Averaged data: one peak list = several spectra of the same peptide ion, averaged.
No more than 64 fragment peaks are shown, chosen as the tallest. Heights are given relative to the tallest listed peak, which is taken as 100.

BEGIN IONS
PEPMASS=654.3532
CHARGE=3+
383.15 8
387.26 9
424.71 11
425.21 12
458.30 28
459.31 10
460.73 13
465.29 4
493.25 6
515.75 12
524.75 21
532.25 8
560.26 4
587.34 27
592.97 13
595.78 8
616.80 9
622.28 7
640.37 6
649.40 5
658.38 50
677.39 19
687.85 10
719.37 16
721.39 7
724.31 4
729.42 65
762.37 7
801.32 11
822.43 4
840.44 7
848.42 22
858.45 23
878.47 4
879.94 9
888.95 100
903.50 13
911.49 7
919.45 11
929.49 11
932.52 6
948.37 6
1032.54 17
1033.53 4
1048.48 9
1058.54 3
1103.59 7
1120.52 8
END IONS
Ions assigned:
mz,ion
387.26,y_3 +LVR
458.30,y_4 +A
587.34,y_5 +E
658.38,y_6 +A
729.42,y_7 +A
858.45,y_8 +E
929.49,y_9 +A
1058.54,y_10 +E
840.44,y_16^2
888.95,y_17^2 +P
592.97,y_17^3
677.39,b_7
903.50,b_9 +PE
1032.54,b_10 +E
1103.59,b_11 +A
616.80,b_12^2 +E
687.85,b_14^2 +AA
640.37,y_6-H2O
911.49,y_9-H2O
879.94,y_17-H2O^2
649.40,a_7
459.31,y_4 isotope
1033.53,b_10 isotope
Best match: ALPARPAPEEAEAAEALVR
Confidence in the match: 99%
Elemental formula: C85H141N25O28 | Backbone bonds with an ion: 11 of 18 | Order taken from the database: A1-L2, A4-A7, P8-E9, L17-R19

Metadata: Material from Zea mays was analysed. Fragment ions were generated by CID.